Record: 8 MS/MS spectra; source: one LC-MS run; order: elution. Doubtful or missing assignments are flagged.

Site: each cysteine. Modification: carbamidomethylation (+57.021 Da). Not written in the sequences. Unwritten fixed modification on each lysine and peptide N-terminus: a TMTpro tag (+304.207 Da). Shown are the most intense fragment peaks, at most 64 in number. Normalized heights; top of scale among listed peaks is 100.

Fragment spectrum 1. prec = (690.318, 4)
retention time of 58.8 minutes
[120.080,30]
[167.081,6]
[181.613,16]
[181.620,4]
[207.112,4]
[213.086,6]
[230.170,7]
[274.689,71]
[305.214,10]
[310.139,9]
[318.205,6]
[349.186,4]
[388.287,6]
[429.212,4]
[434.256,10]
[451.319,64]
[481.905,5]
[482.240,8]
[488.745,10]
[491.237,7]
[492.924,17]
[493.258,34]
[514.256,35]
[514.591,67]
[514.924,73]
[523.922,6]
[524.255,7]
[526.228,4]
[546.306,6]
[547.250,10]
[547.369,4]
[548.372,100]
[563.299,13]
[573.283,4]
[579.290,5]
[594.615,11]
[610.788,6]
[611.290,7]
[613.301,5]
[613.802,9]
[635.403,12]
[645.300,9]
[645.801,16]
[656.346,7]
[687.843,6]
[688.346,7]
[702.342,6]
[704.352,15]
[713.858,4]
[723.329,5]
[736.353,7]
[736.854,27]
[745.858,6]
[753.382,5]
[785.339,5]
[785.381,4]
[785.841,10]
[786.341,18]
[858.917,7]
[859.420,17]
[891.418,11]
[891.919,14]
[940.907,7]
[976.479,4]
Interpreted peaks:
* 451.319 = y1
* 548.372 = y2
* 274.689 = y2^2
* 635.403 = y3
* 318.205 = y3^2
* 546.306 = y7^2
* 434.256 = b1
* 563.299 = b2
* 723.329 = b3
* 976.479 = b5
* 488.745 = b5^2
* 610.788 = b7^2
* 645.300 = b8-98^2
* 785.339 = b10-98^2
* 310.139 = internal-PPD
* 120.080 = Imm-F
* 305.214 = whole tag
* 611.290 = b7^2 13C
Best match: EECPRPM[Oxidation]S[Phospho]IS[Phospho]PPDFSPK
Assignment confidence: 0.99
PTMs: oxidation on M7, phosphorylation on S8 and phosphorylation on S10
Chemical formula: C101[13C]14H184N24[15N]4O41P2S2
Monoisotopic mass: 2757.2442 Da

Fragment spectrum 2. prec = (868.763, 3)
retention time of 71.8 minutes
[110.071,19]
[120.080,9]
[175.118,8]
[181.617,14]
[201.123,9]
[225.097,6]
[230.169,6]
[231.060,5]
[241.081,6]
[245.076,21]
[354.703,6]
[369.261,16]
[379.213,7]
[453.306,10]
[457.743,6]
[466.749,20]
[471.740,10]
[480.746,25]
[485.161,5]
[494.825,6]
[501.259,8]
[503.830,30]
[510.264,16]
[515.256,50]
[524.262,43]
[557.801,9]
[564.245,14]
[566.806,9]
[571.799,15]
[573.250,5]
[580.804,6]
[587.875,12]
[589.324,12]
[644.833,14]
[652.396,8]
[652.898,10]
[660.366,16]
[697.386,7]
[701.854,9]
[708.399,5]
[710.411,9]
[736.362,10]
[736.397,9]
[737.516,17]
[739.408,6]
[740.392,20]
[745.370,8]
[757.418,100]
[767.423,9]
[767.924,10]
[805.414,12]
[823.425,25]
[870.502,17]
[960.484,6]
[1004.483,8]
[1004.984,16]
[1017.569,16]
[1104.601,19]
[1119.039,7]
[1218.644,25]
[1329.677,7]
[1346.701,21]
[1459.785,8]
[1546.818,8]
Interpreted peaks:
* 175.118 = y1
* 660.366 = y6
* 757.418 = y7
* 379.213 = y7^2
* 870.502 = y8
* 1017.569 = y9
* 1104.601 = y10
* 1218.644 = y11
* 1346.701 = y12
* 1459.785 = y13
* 1546.818 = y14
* 573.250 = b7^2
* 739.408 = y7-18
* 740.392 = y7-17
* 1329.677 = y12-17
* 589.324 = b3-98
* 736.397 = b4-98
* 823.425 = b5-98
* 960.484 = b6-98
* 480.746 = b6-98^2
* 524.262 = b7-98^2
* 564.245 = b7-18^2
* 580.804 = b8-98^2
* 644.833 = b9-98^2
* 701.854 = b10-98^2
* 745.370 = b11-98^2
* 201.123 = internal-SI
* 225.097 = internal-SH
* 110.071 = Imm-H
* 120.080 = Imm-F
Best match: S[Phospho]QSFSHSIQNSFLPPSSITR
Assignment confidence: 0.85
Could also be: SQS[Phospho]FSHSIQNSFLPPSSITR, probability 0.10; SQSFS[Phospho]HSIQNSFLPPSSITR, probability 0.05
Localization is not certain.
PTMs: phosphorylation on S1
Chemical formula: C105[13C]7H176N29[15N]2O38P
Monoisotopic mass: 2603.2706 Da

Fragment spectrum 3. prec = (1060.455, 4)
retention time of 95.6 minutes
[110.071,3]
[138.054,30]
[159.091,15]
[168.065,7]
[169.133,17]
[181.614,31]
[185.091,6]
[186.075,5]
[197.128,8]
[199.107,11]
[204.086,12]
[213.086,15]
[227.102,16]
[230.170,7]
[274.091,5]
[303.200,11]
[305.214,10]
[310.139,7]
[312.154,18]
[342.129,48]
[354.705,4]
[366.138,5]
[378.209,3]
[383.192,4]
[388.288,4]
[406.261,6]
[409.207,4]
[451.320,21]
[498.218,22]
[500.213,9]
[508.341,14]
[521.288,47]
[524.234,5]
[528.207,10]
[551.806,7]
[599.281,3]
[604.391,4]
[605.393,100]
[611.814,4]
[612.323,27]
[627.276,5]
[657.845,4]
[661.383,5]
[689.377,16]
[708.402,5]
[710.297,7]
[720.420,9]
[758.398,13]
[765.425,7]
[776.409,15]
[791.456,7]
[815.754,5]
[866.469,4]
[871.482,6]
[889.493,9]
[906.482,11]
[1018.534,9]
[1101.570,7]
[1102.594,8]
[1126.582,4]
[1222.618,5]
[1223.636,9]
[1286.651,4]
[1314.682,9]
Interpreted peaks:
* 451.320 = y1
* 508.341 = y2
* 605.393 = y3
* 303.200 = y3^2
* 720.420 = y4
* 791.456 = y5
* 906.482 = y6
* 1102.594 = y8
* 551.806 = y8^2
* 1314.682 = y10
* 657.845 = y10^2
* 406.261 = b1
* 521.288 = b2
* 689.377 = b4
* 776.409 = b5
* 889.493 = b6
* 1018.534 = b7
* 758.398 = b5-18
* 871.482 = b6-18
* 1101.570 = b8-98
* 1286.651 = b10-98
* 661.383 = a4
* 169.133 = internal-VP-28
* 185.091 = internal-DP-28
* 197.128 = internal-VP
* 199.107 = internal-EP-28
* 213.086 = internal-DP
* 227.102 = internal-EP
* 310.139 = internal-PDP
* 312.154 = internal-VPD
* 342.129 = internal-PED
* 383.192 = internal-PVDA
* 409.207 = internal-VPDP
* 498.218 = internal-PVDAD
* 524.234 = internal-PDPVD
* 528.207 = internal-PEDW
* 627.276 = internal-PEDWV
* 159.091 = Imm-W
* 305.214 = whole tag
Best match: TDPASLET[Phospho]GQDS[Phospho]EDDSGEPEDWVPDPVDADPGK
Assignment confidence: 0.45
Could also be: TDPASLET[Phospho]GQDSEDDS[Phospho]GEPEDWVPDPVDADPGK, probability 0.40; TDPASLETGQDS[Phospho]EDDS[Phospho]GEPEDWVPDPVDADPGK, probability 0.15
Localization is not certain.

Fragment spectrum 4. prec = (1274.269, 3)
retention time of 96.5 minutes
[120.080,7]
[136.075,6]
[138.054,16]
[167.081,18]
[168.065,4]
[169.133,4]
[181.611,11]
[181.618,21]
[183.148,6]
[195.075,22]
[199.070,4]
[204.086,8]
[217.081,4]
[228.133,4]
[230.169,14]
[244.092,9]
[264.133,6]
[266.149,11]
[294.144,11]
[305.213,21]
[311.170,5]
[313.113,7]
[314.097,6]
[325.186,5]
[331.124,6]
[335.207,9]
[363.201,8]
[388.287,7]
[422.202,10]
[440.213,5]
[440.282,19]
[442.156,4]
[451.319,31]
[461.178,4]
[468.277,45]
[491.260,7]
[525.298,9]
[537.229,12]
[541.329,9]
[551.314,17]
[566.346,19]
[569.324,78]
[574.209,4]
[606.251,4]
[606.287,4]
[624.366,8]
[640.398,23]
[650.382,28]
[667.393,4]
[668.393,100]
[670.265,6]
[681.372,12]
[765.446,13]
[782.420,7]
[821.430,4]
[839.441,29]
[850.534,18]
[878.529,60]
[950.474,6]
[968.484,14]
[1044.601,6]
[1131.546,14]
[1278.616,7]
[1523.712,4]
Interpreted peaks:
* 451.319 = y1
* 566.346 = y2
* 681.372 = y3
* 782.420 = y4
* 839.441 = y5
* 968.484 = y6
* 1131.546 = y7
* 1278.616 = y8
* 1523.712 = y11
* 468.277 = b1
* 569.324 = b2
* 668.393 = b3
* 765.446 = b4
* 878.529 = b5
* 821.430 = y5-18
* 950.474 = y6-18
* 551.314 = b2-18
* 650.382 = b3-18
* 1044.601 = b7-98
* 440.282 = a1
* 541.329 = a2
* 640.398 = a3
* 850.534 = a5
* 199.070 = internal-SE-18
* 217.081 = internal-SE
* 228.133 = internal-VQ
* 244.092 = internal-QD
* 313.113 = internal-QDS-18
* 325.186 = internal-PVQ
* 331.124 = internal-QDS
* 440.213 = internal-PVQD
* 461.178 = internal-PS[Phospho]PV
* 120.080 = Imm-F
* 136.075 = Imm-Y
* 305.213 = whole tag
Best match: YTVPLPS[Phospho]PVQDSENLSGESGTFYEGTDDK
Assignment confidence: 0.85
Could also be: YTVPLPSPVQDSENLS[Phospho]GESGTFYEGTDDK, probability 0.05; YTVPLPSPVQDS[Phospho]ENLSGESGTFYEGTDDK, probability 0.05
Localization is not certain.
PTMs: phosphorylation on S7
Chemical formula: C152[13C]14H253N34[15N]4O62P
Monoisotopic mass: 3819.7901 Da

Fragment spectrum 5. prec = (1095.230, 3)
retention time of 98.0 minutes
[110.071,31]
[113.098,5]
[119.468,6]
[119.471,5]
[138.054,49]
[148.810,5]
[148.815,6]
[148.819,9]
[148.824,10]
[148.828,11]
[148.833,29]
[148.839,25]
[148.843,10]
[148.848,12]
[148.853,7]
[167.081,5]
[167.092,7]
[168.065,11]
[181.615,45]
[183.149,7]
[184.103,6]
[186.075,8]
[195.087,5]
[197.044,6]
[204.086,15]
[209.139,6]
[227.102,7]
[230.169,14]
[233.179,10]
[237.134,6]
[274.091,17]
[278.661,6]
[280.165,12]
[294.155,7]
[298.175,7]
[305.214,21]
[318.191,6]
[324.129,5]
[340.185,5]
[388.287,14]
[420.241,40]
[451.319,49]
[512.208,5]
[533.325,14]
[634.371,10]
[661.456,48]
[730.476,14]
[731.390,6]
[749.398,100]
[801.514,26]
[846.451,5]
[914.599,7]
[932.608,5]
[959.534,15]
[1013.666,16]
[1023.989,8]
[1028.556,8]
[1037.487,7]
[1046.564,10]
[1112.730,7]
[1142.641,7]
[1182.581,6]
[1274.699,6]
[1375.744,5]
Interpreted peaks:
* 451.319 = y1
* 661.456 = y3
* 420.241 = b1
* 533.325 = b2
* 634.371 = b3
* 749.398 = b4
* 846.451 = b5
* 959.534 = b6
* 1046.564 = b7
* 1037.487 = b16^2
* 730.476 = y4-98
* 801.514 = y5-98
* 914.599 = y6-98
* 1013.666 = y7-98
* 1112.730 = y8-98
* 731.390 = b4-18
* 1028.556 = b7-18
* 167.092 = internal-GH-28
* 195.087 = internal-GH
* 209.139 = internal-HV-28
* 237.134 = internal-HV
* 280.165 = internal-PLS-18
* 294.155 = internal-GHV
* 298.175 = internal-PLS
* 324.129 = internal-EGH
* 110.071 = Imm-H
* 305.214 = whole tag
Best match: DITDPLSLNTCTDEGHVVLAS[Phospho]PLK
Assignment confidence: 0.99
PTMs: phosphorylation on S21
Chemical formula: C127[13C]14H234N31[15N]4O49PS
Monoisotopic mass: 3282.6704 Da

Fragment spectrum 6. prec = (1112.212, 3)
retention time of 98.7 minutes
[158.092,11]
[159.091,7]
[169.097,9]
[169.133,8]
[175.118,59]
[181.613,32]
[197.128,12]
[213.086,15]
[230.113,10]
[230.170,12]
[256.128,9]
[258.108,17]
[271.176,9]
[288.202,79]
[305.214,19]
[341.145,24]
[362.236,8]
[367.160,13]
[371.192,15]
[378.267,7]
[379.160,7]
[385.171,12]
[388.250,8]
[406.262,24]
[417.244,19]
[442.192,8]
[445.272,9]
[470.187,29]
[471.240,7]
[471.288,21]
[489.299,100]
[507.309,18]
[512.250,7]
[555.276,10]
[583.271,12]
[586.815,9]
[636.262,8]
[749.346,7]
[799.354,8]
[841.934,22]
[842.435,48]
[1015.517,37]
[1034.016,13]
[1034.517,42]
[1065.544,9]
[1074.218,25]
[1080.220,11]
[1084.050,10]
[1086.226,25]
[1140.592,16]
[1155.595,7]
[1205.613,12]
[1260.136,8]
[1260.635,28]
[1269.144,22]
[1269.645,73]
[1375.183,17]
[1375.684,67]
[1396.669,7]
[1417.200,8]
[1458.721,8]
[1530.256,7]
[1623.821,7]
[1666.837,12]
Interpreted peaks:
* 175.118 = y1
* 288.202 = y2
* 417.244 = y3
* 1015.517 = y8
* 841.934 = y13^2
* 1034.016 = y17^2
* 406.262 = b1
* 799.354 = b4
* 158.092 = y1-17
* 271.176 = y2-17
* 1260.136 = y21-17^2
* 489.299 = b2-98
* 378.267 = a1
* 256.128 = internal-PAS
* 341.145 = internal-PDQ
* 371.192 = internal-QEL
* 385.171 = internal-PASE
* 470.187 = internal-PDQE
* 471.240 = internal-VEEI
* 512.250 = internal-EPVW
* 583.271 = internal-PDQEL
* 159.091 = Imm-W
* 305.214 = whole tag
Best match: TT[Phospho]PDQELVPASEPVWERPWSVEEIR
Assignment confidence: 0.90
PTMs: phosphorylation on T2
Chemical formula: C140[13C]7H226N35[15N]2O49P
Monoisotopic mass: 3333.6243 Da

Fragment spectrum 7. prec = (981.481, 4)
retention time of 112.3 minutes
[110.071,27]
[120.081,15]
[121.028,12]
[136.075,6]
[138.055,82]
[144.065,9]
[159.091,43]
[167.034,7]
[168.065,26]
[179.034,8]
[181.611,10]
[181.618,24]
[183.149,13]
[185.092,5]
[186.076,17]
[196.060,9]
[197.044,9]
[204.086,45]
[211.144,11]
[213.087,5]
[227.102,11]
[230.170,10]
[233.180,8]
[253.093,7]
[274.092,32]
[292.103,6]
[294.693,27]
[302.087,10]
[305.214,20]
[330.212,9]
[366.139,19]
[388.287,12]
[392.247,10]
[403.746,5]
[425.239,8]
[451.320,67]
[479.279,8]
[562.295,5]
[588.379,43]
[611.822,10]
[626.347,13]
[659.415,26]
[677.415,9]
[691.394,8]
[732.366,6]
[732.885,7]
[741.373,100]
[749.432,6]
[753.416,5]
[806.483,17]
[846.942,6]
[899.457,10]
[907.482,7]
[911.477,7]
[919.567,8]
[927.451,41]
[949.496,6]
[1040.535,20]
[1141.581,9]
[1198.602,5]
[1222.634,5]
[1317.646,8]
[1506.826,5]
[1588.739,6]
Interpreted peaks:
* 451.320 = y1
* 588.379 = y2
* 294.693 = y2^2
* 659.415 = y3
* 330.212 = y3^2
* 806.483 = y4
* 403.746 = y4^2
* 919.567 = y5
* 753.416 = y11^2
* 392.247 = b1
* 479.279 = b2
* 626.347 = b3
* 741.373 = b4
* 927.451 = b5
* 1040.535 = b6
* 1141.581 = b7
* 1198.602 = b8
* 1588.739 = b12
* 899.457 = a5
* 183.149 = internal-PL-28
* 185.092 = internal-PS
* 211.144 = internal-PL
* 213.087 = internal-DP
* 253.093 = internal-DH
* 425.239 = internal-DPLV
* 562.295 = internal-PLVDH
* 110.071 = Imm-H
* 120.081 = Imm-F
* 159.091 = Imm-W
* 305.214 = whole tag
Best match: SSFDWLTGSSTDPLVDHTS[Phospho]PSSDSLLFAHK
Assignment confidence: 0.70
Could also be: SSFDWLTGSSTDPLVDHT[Phospho]SPSSDSLLFAHK, probability 0.15; SSFDWLTGS[Phospho]STDPLVDHTSPSSDSLLFAHK, probability 0.05
Localization is not certain.

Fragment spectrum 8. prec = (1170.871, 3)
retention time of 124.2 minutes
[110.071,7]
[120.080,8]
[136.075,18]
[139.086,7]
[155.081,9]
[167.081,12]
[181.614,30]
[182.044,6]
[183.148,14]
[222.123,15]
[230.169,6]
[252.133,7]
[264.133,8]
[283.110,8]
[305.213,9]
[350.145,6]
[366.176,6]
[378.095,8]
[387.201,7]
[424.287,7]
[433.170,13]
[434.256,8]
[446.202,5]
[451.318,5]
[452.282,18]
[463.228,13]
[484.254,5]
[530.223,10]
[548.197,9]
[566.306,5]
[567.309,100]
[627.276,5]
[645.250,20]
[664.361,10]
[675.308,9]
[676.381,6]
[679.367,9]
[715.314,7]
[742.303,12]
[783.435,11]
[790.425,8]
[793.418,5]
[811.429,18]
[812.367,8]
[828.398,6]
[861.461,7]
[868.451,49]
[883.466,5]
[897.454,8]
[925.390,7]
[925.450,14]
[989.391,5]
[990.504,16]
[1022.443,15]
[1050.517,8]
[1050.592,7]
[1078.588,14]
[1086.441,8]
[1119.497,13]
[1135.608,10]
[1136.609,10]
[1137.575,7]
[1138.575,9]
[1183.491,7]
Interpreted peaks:
* 989.391 = y8
* 1086.441 = y9
* 1183.491 = y10
* 452.282 = b1
* 567.309 = b2
* 664.361 = b3
* 811.429 = b4
* 868.451 = b5
* 1078.588 = b7
* 1135.608 = b8
* 925.390 = y8-64
* 1022.443 = y9-64
* 1119.497 = y10-64
* 793.418 = b4-18
* 424.287 = a1
* 783.435 = a4
* 1050.592 = a7
* 252.133 = internal-PPG
* 350.145 = internal-PDH
* 366.176 = internal-DHL
* 378.095 = internal-DDM[Oxidation]
* 433.170 = internal-PGYD
* 463.228 = internal-PDHL
* 530.223 = internal-PPGYD
* 548.197 = internal-PGYDD
* 627.276 = internal-PPPGYD
* 645.250 = internal-PPGYDD
* 110.071 = Imm-H
* 120.080 = Imm-F
* 136.075 = Imm-Y
* 305.213 = whole tag
* 1136.609 = b8 13C
Best match: FDPFGPIGTS[Phospho]PPGPNPDHLPPPGYDDM[Oxidation]YL
Assignment confidence: 0.80
Could also be: FDPFGPIGT[Phospho]SPPGPNPDHLPPPGYDDM[Oxidation]YL, probability 0.05
Localization is not certain.

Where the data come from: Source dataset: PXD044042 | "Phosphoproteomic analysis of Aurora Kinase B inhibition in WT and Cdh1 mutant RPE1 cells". The sample derives from Homo sapiens. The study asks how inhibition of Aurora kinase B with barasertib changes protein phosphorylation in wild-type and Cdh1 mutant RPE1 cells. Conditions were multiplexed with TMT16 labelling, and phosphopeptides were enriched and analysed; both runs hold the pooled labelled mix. Cleaved with trypsin. Spectra were acquired by HCD fragmentation; the instrument was Orbitrap Eclipse.